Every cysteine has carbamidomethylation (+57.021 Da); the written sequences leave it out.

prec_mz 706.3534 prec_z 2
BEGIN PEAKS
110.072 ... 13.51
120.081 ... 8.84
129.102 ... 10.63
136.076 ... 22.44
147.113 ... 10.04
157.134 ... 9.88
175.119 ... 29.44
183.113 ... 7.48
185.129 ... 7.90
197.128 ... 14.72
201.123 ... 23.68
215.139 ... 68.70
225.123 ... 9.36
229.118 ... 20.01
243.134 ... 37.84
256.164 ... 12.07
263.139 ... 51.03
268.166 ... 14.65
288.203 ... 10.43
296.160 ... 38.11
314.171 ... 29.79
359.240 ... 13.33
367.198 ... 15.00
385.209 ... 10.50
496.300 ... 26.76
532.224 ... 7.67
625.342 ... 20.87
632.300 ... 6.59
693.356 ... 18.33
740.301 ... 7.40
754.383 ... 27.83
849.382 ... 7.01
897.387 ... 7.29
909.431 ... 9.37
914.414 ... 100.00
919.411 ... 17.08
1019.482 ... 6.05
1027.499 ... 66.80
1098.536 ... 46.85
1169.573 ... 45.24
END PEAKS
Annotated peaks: 110.072 is imm(H), 157.134 is LA-CO internal, 175.119 is y1, 185.129 is LA internal, 215.139 is a2, 225.123 is b2-H2O, 243.134 is b2, 256.164 is LAA internal, 288.203 is y2, 296.160 is b3-H2O, 314.171 is b3, 359.240 is y3, 367.198 is b4-H2O, 385.209 is b4, 496.300 is y4, 625.342 is y5, 754.383 is y6, 897.387 is y7-NH3, 914.414 is y7, 1027.499 is y8, 1098.536 is y9, 1169.573 is y10
Sequence: ELAALCEEHALR
Confidence in the match: confident
Modifications: only the fixed ones | Molecular formula: C59H98N18O20S | Theoretical neutral mass: 1410.6925 Da | Cleavages seen: 10 of 11 | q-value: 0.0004 | Observed mass: 1410.692 Da | Order not shown by the fragments: E1-L2

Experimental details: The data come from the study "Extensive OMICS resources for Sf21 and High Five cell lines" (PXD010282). Organisms in this study: Spodoptera frugiperda and Trichoplusia ni. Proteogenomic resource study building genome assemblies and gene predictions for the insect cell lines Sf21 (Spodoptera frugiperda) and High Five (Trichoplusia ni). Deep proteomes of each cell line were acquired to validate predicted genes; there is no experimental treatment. Sample details: strain: Sf21; material: cells; extract: tryptic peptides, high pH reversed-phase prefractionated; method: MaxQuant Andromeda peak list, HCD FTMS. Protease for the digest: trypsin. Note that fragments of known charge are reported as if singly charged.